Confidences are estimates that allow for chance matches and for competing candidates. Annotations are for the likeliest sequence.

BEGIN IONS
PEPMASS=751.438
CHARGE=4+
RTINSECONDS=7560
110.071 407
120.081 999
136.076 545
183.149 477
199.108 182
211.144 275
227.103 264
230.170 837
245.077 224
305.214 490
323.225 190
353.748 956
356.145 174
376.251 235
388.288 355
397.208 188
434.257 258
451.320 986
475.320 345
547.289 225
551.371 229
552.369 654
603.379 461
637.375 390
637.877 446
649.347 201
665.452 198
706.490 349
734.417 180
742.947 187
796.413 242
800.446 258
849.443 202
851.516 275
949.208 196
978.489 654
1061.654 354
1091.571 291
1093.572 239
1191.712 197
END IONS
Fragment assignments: {"y1": 451.32, "y3": 706.49, "y3^2": 353.75, "y8": 1191.71, "b1": 434.26, "b3": 649.35, "b4": 796.41, "b8^2": 800.45, "y9-17^2": 637.38, "imm F": 120.08, "intact tag": 305.21, "y9-17^2+i": 637.88}
Candidates:
1. [TMTpro]-ESQFLK[TMTpro]EELVAAVEDVRK[TMTpro] | 0.90
Mods: a TMTpro tag on the N-terminus, a TMTpro tag on K6 and a TMTpro tag on K18; Elemental formula: C116[13C]21H227N27[15N]6O40; Taxon: Homo sapiens; Measured neutral mass: 3001.723 Da; Order not fixed by the main ion series: S2-Q3, L5-E8, L9-V10, A11-D15, V16-R17

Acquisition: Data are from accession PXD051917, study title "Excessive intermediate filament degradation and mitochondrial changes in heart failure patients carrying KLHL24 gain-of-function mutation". Organism: Homo sapiens. Enzyme: trypsin. Spectra were acquired by HCD fragmentation; the instrument was Orbitrap Exploris 480.